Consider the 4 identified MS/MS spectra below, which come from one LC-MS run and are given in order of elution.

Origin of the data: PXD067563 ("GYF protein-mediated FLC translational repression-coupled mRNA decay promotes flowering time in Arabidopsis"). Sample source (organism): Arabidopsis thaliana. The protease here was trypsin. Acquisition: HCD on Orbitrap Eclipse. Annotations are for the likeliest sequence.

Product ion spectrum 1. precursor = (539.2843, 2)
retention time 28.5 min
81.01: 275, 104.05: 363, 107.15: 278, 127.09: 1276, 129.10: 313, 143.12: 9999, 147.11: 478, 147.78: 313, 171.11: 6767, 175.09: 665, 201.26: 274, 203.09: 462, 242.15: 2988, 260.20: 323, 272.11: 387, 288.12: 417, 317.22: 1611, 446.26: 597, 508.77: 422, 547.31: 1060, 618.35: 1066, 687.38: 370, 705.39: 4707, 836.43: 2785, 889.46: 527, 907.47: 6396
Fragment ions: 104.05 imm(M), 129.10 y1-H2O, 143.12 a2, 147.11 y1, 171.11 b2, 175.09 internal-AM-CO, 203.09 internal-AM, 242.15 b3, 260.20 y2, 288.12 internal-TEG, 317.22 y3, 446.26 y4, 547.31 y5, 618.35 y6, 687.38 y7-H2O, 705.39 y7, 836.43 y8, 889.46 y9-H2O, 907.47 y9
Proposed peptide: AVAMSATEGLK (prob. 99%)
Precursor mass error: +0.4 ppm; Source protein: ATP synthase subunit beta, chloroplastic (atpB, P19366); Position in protein: 76-86; Neutral mass: 1076.554 Da; Stretches of unproven order: A1-V2

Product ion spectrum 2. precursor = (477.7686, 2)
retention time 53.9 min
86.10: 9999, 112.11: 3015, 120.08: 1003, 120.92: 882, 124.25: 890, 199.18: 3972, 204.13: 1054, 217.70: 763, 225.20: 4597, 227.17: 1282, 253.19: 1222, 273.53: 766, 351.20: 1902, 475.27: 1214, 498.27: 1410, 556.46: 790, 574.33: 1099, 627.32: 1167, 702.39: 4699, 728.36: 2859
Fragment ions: 86.10 imm(L/I), 120.08 imm(F), 199.18 a2, 204.13 y2, 227.17 b2, 351.20 y3, 498.27 y4, 627.32 y5, 728.36 y6
Proposed peptide: ILTEFFGK (prob. 99%)
Precursor mass error: +0.4 ppm; Neutral mass: 953.523 Da; Stretches of unproven order: G7-K8

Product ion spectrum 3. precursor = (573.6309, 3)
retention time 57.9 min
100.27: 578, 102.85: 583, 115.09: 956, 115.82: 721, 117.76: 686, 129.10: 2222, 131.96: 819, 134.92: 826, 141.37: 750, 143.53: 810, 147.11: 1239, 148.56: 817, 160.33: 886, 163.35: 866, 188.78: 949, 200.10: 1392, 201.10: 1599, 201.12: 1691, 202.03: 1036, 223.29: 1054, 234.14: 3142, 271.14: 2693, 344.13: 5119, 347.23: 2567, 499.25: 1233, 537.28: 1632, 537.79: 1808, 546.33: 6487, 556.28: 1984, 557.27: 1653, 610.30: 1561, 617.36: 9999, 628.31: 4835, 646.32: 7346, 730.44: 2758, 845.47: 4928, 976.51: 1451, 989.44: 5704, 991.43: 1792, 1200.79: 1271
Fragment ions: 129.10 y1-H2O, 147.11 y1, 200.10 internal-AQ, 201.12 internal-IS, 234.14 y2, 271.14 internal-AAQ, 344.13 internal-PMD, 347.23 y3, 537.28 y10++, 537.79 y10++ M+1, 546.33 y5, 617.36 y6, 628.31 b5-H2O, 646.32 b5, 730.44 y7, 845.47 y8, 976.51 y9, 989.44 b8
Proposed peptide: KWETTPMDIAAQISK (prob. 99%)
Precursor mass error: -0.0 ppm; Neutral mass: 1717.871 Da; Stretches of unproven order: K1-T5, A11-Q12

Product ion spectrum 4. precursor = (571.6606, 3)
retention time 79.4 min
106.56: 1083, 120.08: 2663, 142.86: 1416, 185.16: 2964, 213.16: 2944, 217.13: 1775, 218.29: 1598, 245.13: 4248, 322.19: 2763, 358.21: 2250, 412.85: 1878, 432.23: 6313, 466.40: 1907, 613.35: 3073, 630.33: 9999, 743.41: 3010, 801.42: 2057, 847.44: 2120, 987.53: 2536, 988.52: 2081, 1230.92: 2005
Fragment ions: 120.08 imm(F), 185.16 a2, 213.16 b2, 217.13 internal-PF-CO, 245.13 internal-PF, 358.21 internal-IPF, 432.23 y4, 613.35 b6, 630.33 y6, 743.41 y7, 987.53 y9
Proposed peptide: LVEITGIPFLPTPMGK (prob. 90%)
Precursor mass error: +1.0 ppm; Neutral mass: 1711.960 Da; Stretches of unproven order: L1-V2, E3-G6, P8-F9, P11-T12, P13-K16